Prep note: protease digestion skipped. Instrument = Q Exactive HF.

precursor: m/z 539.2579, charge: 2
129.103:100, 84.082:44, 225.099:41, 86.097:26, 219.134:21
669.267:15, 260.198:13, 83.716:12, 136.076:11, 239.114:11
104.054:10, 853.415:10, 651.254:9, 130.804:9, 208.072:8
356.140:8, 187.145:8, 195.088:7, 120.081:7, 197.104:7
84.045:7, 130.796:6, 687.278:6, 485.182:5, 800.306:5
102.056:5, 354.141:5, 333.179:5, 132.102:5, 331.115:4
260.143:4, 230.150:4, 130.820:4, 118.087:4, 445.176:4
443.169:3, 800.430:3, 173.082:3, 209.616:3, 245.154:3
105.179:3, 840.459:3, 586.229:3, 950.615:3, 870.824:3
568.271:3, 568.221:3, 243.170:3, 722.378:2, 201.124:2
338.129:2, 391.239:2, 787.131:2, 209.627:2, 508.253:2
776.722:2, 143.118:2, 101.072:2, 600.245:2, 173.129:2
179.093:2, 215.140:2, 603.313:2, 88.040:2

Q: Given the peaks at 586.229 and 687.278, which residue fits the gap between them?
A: The gap is 101.049, which matches threonine (T), residue mass 101.048.

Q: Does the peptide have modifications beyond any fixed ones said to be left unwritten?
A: No, none.

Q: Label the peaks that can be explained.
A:
m/z 132.102: y1 +L
m/z 260.198: y2 +K
m/z 391.239: y3 +M
m/z 722.378: y6 +ETT
m/z 853.415: y7 +M
m/z 225.099: b2 +SH
m/z 356.140: b3 +M
m/z 485.182: b4 +E
m/z 586.229: b5 +T
m/z 687.278: b6 +T
m/z 243.170: y2-NH3
m/z 338.129: b3-H2O
m/z 568.221: b5-H2O
m/z 669.267: b6-H2O
m/z 800.306: b7-H2O
m/z 197.104: a2
m/z 84.045: immonium E-H2O
m/z 84.082: immonium K-NH3
m/z 86.097: immonium L/I
m/z 102.056: immonium E
m/z 104.054: immonium M

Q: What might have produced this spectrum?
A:
  SHMETTMKL, 99%

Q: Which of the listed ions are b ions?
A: b2, b3, b4, b5 and b6.

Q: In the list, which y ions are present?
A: y1, y2, y3, y6 and y7.

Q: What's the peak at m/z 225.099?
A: The m/z 225.099 peak is b2, meaning the first 2 residues (SH), charge 1+.

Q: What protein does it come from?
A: THO complex subunit 5 (THOC5, Q13769), residues 470 to 478.